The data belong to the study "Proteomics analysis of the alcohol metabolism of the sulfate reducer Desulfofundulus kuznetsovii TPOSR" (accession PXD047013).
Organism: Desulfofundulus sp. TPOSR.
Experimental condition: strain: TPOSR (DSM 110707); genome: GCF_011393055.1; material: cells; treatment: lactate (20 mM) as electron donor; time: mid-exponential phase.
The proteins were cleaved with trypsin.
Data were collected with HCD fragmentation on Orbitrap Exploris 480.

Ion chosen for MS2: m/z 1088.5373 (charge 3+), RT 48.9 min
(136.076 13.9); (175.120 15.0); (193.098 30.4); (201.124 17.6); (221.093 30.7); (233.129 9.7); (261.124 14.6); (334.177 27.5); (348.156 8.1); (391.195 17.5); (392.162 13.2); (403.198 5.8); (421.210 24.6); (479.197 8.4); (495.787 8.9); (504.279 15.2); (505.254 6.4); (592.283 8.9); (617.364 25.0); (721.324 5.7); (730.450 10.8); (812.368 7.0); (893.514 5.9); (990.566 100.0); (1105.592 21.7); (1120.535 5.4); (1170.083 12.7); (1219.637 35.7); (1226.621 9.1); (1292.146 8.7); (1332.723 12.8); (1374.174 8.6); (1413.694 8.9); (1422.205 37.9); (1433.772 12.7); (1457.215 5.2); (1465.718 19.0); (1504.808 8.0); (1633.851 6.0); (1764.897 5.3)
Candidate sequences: unidentified
Observed mass: 3262.590 Da